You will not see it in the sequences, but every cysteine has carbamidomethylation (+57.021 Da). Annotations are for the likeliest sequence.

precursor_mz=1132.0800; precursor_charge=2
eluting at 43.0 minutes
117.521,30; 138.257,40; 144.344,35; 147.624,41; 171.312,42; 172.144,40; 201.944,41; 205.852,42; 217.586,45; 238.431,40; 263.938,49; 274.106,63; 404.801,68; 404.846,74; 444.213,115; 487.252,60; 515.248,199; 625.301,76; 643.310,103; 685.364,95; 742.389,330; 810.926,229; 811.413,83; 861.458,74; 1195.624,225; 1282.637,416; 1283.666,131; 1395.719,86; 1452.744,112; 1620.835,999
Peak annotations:
ion	m/z
y7+	685.364
y8+ +G	742.389
y13+	1195.624
y14+ +S	1282.637
y15+ +L	1395.719
y16+ +G	1452.744
y18+ +PA	1620.835
y18++	810.926
b3+ +GSE	274.106
b5+ +VA	444.213
b6+ +A	515.248
b7+ +Q	643.310
b9+ +PA	811.413
b7-H2O+	625.301
a6+	487.252
Top candidate: GSEVAAQPAGLSGPAEVGPGAVGER
Certainty: 90%
Other candidates: n/a
Modifications: none
Chemical formula: C95H155N29O35
Calculated mass: 2262.1240 Da
Precursor error: +9.5 ppm
Share of listed intensity explained: 80%
Bonds covered: 10 of 24
Protein: Lysine-specific histone demethylase 1A (KDM1A, O60341)
Location: 34-58
Taxon: Homo sapiens
Neutral mass: 2262.145 Da
Residues whose order the peaks leave open: G1-E3, V4-A5, P8-A9, G13-V17, P19-R25

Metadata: Organism of origin: Homo sapiens. The data were collected using HCD fragmentation.